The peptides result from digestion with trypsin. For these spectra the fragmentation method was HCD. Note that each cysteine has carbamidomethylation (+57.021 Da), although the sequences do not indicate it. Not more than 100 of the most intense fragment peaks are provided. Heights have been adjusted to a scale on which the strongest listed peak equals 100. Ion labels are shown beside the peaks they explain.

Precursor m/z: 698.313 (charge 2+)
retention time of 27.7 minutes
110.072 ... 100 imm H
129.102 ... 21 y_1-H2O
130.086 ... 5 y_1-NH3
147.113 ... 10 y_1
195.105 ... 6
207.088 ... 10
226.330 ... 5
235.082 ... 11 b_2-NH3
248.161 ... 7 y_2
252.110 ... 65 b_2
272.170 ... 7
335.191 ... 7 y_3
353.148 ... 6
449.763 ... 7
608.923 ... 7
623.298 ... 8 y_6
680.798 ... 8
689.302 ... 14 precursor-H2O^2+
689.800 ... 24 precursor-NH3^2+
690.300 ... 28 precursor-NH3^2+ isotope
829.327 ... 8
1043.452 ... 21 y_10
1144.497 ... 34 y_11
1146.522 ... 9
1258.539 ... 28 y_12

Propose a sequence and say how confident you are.
1) HNTGTDFSNSSTK, probability 99%

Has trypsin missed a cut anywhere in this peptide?
None.

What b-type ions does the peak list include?
b2.